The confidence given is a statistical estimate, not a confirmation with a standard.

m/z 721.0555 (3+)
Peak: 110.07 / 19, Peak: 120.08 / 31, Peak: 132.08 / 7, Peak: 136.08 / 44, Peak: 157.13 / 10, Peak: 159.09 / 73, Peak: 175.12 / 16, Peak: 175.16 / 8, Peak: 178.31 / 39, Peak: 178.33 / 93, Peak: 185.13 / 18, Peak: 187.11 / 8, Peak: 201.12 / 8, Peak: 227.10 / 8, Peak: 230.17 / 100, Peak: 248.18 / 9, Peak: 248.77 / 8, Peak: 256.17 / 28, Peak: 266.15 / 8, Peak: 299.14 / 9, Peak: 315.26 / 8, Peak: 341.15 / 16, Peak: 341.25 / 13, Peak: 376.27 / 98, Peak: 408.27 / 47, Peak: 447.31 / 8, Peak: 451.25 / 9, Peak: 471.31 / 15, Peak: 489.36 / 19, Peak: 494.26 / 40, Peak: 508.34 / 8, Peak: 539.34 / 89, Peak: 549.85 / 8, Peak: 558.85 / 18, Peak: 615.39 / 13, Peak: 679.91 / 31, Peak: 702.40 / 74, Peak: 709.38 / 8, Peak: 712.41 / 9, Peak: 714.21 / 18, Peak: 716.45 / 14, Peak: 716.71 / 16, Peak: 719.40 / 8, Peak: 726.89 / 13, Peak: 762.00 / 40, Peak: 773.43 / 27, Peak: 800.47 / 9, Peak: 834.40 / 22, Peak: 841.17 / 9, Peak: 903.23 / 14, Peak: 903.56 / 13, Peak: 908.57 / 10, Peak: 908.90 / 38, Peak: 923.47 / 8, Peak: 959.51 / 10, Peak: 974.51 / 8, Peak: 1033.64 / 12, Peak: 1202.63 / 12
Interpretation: LAALPENPPAIDWAYYK[+229.1629]
Posterior probability: 99%
Also possible: n/a
Precursor error: -0.5 ppm
Matched intensity: 49%
Bond coverage: 8 of 16
From protein: ATP synthase peripheral stalk subunit d, mitochondrial (ATP5PD, O75947)
Neutral mass: 2160.145 Da
Order taken from the database: L1-A2, L4-N7, P8-D12
Fragment ions: 376.27 = y1, 539.34 = y2, 702.40 = y3, 773.43 = y4, 959.51 = y5, 726.89 = y10²⁺, 185.13 = b2, 256.17 = b3, 709.38 = b7, 1202.63 = b12, 157.13 = a2, 266.15 = int. PPA, 341.15 = int. PEN, 494.26 = int. PPAID, 136.08 = imm(Y), 159.09 = imm(W), 230.17 = intact tag

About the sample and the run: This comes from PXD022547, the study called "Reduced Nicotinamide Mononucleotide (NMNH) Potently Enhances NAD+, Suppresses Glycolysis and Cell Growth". The sample analysed here came from Homo sapiens. Sample details: material: cultured cells. The enzyme used for digestion was trypsin. Run on Orbitrap Fusion Lumos, fragmented with HCD.